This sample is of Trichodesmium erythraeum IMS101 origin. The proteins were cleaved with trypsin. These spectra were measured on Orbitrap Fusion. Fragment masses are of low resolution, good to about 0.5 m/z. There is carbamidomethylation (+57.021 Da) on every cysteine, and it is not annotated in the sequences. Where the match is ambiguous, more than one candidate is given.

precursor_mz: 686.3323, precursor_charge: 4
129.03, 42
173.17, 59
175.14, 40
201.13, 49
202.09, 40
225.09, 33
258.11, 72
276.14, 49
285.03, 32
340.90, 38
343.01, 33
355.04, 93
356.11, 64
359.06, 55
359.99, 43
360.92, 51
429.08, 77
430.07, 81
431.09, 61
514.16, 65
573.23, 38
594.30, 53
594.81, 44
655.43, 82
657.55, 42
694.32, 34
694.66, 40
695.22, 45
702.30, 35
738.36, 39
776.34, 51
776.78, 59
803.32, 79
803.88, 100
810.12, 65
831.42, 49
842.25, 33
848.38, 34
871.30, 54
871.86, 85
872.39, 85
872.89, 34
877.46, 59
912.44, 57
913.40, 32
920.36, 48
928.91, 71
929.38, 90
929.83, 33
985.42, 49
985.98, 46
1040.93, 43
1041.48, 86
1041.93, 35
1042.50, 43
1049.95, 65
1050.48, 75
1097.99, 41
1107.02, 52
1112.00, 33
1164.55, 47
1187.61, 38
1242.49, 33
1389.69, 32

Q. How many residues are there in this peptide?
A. Length: 24 residues.

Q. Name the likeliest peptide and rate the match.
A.
1. ISNTDIEINHSESDSLERPSLEEK | 99%

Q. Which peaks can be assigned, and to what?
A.
  173.17 a2
  201.13 b2
  276.14 y2
  657.55 y17 3+
  695.22 y12 2+
  702.30 y6
  738.36 y19 3+
  803.88 y14 2+
  848.38 y22 3+
  871.86 y15 2+
  929.38 y16 2+
  985.42 y17 2+
  1050.48 y18 2+
  1107.02 y19 2+
  1164.55 y20 2+
  1187.61 y10
  1389.69 y12

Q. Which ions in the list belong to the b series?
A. b2.

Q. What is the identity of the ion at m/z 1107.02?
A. Ion: y19 2+. m/z: 1107.02. Corresponds to the last 19 residues (IEINHSESDSLERPSLEEK), charge 2+.

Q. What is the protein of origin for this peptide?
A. Transcription-repair-coupling factor (mfd, Q114Y2), residues 172 to 195.

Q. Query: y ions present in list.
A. y2, y6, y10, y12, y14, y15, y16, y17, y18, y19, y20 and y22.